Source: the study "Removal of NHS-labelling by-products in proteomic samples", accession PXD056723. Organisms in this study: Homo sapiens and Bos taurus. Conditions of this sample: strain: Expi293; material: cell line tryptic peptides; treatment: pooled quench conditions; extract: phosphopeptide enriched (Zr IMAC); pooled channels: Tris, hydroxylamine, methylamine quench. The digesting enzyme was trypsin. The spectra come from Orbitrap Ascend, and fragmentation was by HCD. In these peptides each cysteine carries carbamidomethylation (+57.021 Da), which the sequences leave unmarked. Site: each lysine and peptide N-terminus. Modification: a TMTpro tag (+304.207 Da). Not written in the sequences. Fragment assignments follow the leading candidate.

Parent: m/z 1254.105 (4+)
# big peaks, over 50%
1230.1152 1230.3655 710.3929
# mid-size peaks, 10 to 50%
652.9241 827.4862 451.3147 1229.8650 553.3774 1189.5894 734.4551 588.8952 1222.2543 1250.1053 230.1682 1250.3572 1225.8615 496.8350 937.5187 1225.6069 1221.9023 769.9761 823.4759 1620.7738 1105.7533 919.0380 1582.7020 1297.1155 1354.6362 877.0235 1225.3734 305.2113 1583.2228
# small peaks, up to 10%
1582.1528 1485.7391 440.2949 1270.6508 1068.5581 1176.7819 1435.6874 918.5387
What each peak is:
| m/z | ion |
|---|---|
| 451.3147 | y1 |
| 710.3929 | y4 |
| 823.4759 | y5 |
| 937.5187 | y6 |
| 1068.5581 | y7 |
| 1270.6508 | y9 |
| 1485.7391 | y12 |
| 440.2949 | b3^2 |
| 496.8350 | b4^2 |
| 1105.7533 | b5 |
| 553.3774 | b5^2 |
| 1176.7819 | b6 |
| 588.8952 | b6^2 |
| 652.9241 | b7^2 |
| 734.4551 | b8^2 |
| 769.9761 | b9^2 |
| 827.4862 | b10^2 |
| 877.0235 | b11^2 |
| 918.5387 | b12-98^2 |
| 305.2113 | intact tag |
| 919.0380 | b12-98^2 iso1 |
Leading candidate: KAALLAQYADVT(ph)DEEDEADEKDDSGATTMNIGSDK
Est. probability: 90%
Could also be: KAALLAQYADVTDEEDEADEKDDS(ph)GATTMNIGSDK (5%)
Localization is not certain.
Modified residues: phosphorylation on T12
Elemental formula: C184[13C]28H343N44[15N]8O81PS
Share of listed intensity explained: 47%
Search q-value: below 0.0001
From protein: Coiled-coil domain-containing protein 43 (CCDC43, Q96MW1)
Location: 128-162
Precursor neutral mass: 5012.391 Da
Order taken from the database: K1-A3, T12-D23, S24-A26, G32-D34